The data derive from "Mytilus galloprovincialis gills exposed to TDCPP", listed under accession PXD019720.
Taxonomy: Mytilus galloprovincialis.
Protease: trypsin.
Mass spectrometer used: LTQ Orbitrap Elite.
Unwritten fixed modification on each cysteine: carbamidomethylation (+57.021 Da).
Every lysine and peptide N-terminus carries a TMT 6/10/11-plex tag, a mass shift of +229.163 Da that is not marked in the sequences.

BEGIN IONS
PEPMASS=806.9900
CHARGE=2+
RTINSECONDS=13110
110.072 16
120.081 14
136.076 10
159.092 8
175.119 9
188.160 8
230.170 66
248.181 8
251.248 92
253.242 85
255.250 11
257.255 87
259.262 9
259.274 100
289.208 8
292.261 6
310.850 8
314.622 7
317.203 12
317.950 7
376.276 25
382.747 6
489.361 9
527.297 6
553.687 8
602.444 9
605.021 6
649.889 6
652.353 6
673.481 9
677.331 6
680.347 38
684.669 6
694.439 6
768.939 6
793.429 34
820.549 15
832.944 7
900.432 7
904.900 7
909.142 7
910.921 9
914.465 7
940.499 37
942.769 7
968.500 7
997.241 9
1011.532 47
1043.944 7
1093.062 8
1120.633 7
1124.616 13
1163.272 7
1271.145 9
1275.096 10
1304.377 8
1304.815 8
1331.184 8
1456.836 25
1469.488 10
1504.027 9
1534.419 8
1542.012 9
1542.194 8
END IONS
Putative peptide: SFSELFALIK
Match confidence: 99%
Modified residues: only the fixed ones
Calculated monoisotopic mass: 1611.9642 Da
Mass error: +0.8 ppm
Matched intensity: 32%
Backbone bonds with an ion: 7 of 9
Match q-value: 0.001
Species: Mytilus galloprovincialis
Residues the ladder does not order: F2-E4
Identified fragments: 120.081 F immonium, 230.170 tag ion, 289.208 a1+, 317.203 b1+, 376.276 y1+, 489.361 y2+, 602.444 y3+, 652.353 a4+, 673.481 y4+, 680.347 b4+, 793.429 b5+, 820.549 y5+, 940.499 b6+, 1011.532 b7+, 1124.616 b8+